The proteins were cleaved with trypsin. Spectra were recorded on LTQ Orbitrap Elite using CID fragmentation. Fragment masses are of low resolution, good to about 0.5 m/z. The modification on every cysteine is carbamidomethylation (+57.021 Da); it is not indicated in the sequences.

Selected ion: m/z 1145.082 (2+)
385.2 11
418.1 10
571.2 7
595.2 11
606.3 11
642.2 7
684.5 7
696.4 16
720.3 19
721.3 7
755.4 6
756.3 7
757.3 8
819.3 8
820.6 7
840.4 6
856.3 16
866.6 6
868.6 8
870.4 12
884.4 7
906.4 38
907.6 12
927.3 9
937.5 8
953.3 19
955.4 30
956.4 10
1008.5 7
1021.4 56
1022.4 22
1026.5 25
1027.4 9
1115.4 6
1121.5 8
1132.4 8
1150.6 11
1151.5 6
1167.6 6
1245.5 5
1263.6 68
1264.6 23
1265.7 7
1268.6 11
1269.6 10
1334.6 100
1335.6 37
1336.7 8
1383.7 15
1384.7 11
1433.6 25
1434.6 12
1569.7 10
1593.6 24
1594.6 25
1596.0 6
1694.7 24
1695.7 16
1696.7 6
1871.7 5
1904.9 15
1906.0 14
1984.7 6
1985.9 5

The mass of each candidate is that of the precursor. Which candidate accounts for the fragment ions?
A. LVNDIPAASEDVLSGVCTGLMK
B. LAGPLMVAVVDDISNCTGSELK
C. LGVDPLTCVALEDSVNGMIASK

Answer: C
Matched b and y ions by option: 1 for A, 0 for B and 25 for C.

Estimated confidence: confident, 99%
Assignments:
| m/z | ion |
|---|---|
| 418.1 | y4 |
| 606.3 | y6 |
| 720.3 | y7 |
| 819.3 | y8 |
| 906.4 | y9 |
| 1021.4 | y10 |
| 1150.6 | y11 |
| 1263.6 | y12 |
| 1334.6 | y13 |
| 1433.6 | y14 |
| 1593.6 | y15 |
| 1694.7 | y16 |
| 1904.9 | y18 |
| 385.2 | b4 |
| 595.2 | b6 |
| 696.4 | b7 |
| 856.3 | b8 |
| 955.4 | b9 |
| 1026.5 | b10 |
| 1268.6 | b12 |
| 1383.7 | b13 |
| 1569.7 | b15 |
| 1871.7 | b18 |
| 1132.4 | y11-H2O |
| 1245.5 | y12-H2O |
| 937.5 | b9-H2O |
| 1008.5 | b10-H2O |
| 1121.5 | b11-H2O |
| 721.3 | y7 13C |
| 907.6 | y9 13C |
| 956.4 | b9 13C |
| 1022.4 | y10 13C |
| 1027.4 | b10 13C |
| 1151.5 | y11 13C |
| 1264.6 | y12 13C |
| 1269.6 | b12 13C |
| 1335.6 | y13 13C |
| 1384.7 | b13 13C |
| 1434.6 | y14 13C |
| 1594.6 | y15 13C |
| 1695.7 | y16 13C |
| 1906.0 | y18 13C |